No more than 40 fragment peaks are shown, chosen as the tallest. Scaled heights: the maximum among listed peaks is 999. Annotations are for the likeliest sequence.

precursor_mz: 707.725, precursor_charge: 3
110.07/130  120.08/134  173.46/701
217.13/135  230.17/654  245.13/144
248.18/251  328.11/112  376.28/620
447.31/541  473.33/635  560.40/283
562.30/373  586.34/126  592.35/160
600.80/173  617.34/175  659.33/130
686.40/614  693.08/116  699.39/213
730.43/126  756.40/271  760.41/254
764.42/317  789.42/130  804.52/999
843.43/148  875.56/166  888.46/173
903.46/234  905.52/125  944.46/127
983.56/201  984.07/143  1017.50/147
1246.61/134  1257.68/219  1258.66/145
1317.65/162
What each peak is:
120.08 immonium F
230.17 intact tag
376.28 y1
447.31 y2
560.40 y3
562.30 b4
760.41 b6
804.52 y5
875.56 y6
888.46 b7
1017.50 b8
1246.61 b10
1317.65 b11
Top candidate: (tmt)-STGSPTQETQAPFIAK(tmt)
Confidence in the match: 99%
Mods: a TMT 6/10/11-plex tag on the N-terminus and a TMT 6/10/11-plex tag on K16
Molecular formula: C88[13C]8H155N21[15N]2O30
Calculated monoisotopic mass: 2120.1519 Da
Intensity explained: 44%
Backbone bonds with an ion: 9 of 15
Taxon: Homo sapiens
Neutral mass: 2120.153 Da

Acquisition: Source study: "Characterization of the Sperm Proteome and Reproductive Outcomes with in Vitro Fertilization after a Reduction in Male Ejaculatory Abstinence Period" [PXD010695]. Material from Homo sapiens was analysed. Recorded for this sample: material: sperm from semen; clinical group: normal. The digestion used trypsin. The mass spectrometer used was Orbitrap Fusion, with HCD as the fragmentation method.